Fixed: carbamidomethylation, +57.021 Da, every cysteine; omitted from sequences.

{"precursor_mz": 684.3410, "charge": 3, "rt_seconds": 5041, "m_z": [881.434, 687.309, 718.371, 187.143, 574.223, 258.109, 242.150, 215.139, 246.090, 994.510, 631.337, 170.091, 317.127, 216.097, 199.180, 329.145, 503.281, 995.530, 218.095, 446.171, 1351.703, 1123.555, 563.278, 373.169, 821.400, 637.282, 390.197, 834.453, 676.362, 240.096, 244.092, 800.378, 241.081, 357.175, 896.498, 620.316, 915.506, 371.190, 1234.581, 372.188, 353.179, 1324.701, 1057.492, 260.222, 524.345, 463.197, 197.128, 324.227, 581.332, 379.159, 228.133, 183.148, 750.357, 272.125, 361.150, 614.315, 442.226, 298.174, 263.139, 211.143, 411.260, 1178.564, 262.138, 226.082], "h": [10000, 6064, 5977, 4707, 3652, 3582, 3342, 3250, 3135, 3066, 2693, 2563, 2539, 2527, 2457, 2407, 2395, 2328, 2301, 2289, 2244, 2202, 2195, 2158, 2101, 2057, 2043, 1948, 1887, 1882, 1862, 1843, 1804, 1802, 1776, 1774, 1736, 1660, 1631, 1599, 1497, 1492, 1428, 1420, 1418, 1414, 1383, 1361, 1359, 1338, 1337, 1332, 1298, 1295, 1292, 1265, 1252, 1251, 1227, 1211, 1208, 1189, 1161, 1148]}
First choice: NMAEQIIQEIYSQIQS(+27.99)K (strong, 90%)
Modified residues: formylation on S16
Theoretical neutral mass: 2050.0041 Da
Precursor mass error: -1.4 ppm
Explained intensity: 59%
Backbone bonds with an ion: 13 of 16
Protein: Transketolase (TKT, P29401)
Location: 265-281
Protein's organism: Homo sapiens
Measured neutral mass: 2050.001 Da
Order not shown by the fragments: N1-M2, I7-Q8, S16-K17
Fragment ions:
y7: 881.434
b6: 687.309
y6: 718.371
b5: 574.223
EQ internal: 258.109
QI internal: 242.150
b2: 246.090
y8: 994.510
y5: 631.337
b3: 317.127
SQ internal: 216.097
AEQ internal: 329.145
y4: 503.281
a2: 218.095
b4: 446.171
y9: 1123.555
y3-NH3: 373.169
y3: 390.197
EQ-H2O internal: 240.096
QS(+27.99) internal: 244.092
IQS(+27.99) internal: 357.175
EQI internal: 371.190
y10-NH3: 1234.581
y3-H2O: 372.188
EQI-H2O internal: 353.179
b9: 1057.492
YSQ internal: 379.159
YSQ-H2O internal: 361.150
y5-NH3: 614.315
AEQI internal: 442.226
y2: 262.138
QS(+27.99)-H2O internal: 226.082

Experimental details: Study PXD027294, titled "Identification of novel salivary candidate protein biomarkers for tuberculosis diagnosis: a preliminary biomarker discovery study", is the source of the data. Sample organism: Homo sapiens. Sample conditions: material: saliva. Protein cleavage by trypsin. For these measurements the instrument was Q Exactive and fragmentation was done by HCD.